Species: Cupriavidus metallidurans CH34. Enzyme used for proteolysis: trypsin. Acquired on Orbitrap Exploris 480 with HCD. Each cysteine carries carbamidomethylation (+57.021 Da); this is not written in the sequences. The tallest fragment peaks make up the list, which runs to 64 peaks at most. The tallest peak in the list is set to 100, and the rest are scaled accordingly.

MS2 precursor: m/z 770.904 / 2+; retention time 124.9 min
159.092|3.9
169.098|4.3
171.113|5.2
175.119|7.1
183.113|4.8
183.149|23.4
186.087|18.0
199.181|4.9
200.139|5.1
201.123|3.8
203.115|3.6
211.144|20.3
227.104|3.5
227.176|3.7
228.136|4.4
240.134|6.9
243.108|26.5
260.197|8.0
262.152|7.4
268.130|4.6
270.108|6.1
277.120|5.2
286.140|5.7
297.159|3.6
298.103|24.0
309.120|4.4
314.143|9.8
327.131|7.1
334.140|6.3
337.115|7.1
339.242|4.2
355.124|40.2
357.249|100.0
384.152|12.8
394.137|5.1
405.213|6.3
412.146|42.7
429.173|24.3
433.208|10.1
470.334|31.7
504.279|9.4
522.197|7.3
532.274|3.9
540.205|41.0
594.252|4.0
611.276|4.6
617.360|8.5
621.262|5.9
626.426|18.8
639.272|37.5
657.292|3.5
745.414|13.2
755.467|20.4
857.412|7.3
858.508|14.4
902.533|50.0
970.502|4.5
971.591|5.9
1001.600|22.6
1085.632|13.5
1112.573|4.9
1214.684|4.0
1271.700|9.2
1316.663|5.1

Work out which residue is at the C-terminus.
Lysine, symbol K.

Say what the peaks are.
357.249 → y3
902.533 → y8
412.146 → b5
540.205 → b6
355.124 → b4
639.272 → b7
470.334 → y4
243.108 → int GGQ
298.103 → b3
183.149 → int LP-CO
1001.600 → y9
755.467 → y7
211.144 → int LP
626.426 → y6
186.087 → int GQ
384.152 → a5
433.208 → int VFEG
314.143 → int AGGQ
260.197 → y2
522.197 → b6-H2O
327.131 → a4
337.115 → b4-H2O
334.140 → int FEG
270.108 → a3
621.262 → b7-H2O
286.140 → int EGV
277.120 → int FE
394.137 → b5-H2O
611.276 → a7
268.130 → int EGV-H2O

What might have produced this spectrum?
{"[Gln->pyro-Glu]-QDAGGQVFEGVLPIK": "99%"}

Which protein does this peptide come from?
Uncharacterized YceI-like periplasmic protein (Rmet_2954, Q1LJ49), residues 143 to 157.

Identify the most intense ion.
The identity of the m/z 357.249 peak is y3: the last 3 residues (PIK), charge 1+.

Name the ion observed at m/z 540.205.
The ion at m/z 540.205 is b6, corresponding to the first 6 residues (QDAGGQ), charge 1+.

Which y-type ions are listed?
y2, y3, y4, y6, y7, y8 and y9.